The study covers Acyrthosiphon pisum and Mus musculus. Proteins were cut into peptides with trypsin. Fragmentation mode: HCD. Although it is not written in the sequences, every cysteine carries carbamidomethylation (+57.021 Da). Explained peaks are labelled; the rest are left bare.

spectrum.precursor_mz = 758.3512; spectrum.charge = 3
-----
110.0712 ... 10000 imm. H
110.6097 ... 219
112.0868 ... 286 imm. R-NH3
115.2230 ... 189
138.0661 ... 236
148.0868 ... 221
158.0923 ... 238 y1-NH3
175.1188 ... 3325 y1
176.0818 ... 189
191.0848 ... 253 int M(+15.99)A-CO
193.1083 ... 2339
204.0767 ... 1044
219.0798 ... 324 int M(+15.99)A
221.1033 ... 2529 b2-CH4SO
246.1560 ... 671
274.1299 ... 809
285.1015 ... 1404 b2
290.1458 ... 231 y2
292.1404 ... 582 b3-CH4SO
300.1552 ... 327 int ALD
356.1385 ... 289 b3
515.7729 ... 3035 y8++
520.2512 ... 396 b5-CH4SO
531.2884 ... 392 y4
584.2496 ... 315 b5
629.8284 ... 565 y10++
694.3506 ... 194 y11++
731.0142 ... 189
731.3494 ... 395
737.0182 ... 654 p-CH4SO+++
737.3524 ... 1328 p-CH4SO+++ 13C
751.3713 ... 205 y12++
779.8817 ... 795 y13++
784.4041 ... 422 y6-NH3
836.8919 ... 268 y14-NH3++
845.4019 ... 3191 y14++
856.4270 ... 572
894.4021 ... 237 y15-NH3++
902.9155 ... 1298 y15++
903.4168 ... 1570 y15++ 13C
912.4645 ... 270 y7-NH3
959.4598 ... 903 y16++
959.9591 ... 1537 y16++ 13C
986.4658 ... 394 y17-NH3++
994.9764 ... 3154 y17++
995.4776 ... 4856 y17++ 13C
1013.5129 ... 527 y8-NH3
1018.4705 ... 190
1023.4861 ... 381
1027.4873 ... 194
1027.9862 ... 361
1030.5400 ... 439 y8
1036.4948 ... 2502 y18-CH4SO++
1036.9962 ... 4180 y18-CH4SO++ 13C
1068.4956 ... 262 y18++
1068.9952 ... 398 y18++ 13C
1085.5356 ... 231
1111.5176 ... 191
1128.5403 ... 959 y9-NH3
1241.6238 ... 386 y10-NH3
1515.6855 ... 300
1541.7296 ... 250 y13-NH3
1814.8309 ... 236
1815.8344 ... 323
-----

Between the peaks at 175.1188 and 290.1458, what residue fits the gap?
The gap amounts to 115.0270; the matching residue is aspartate (D) at residue mass 115.0269.

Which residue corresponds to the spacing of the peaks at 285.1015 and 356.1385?
Gap 71.0370: alanine (A), residue mass 71.0371.

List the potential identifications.
HM(+15.99)ALDMGNEIDTQNRQIDR, confident

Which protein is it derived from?
Synaptosomal-associated protein 25 (Snap25, P60879, Mus musculus), residues 162 to 180.

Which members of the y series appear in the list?
y1, y2, y4, y8, y10, y11, y12, y13, y14, y15, y16, y17 and y18.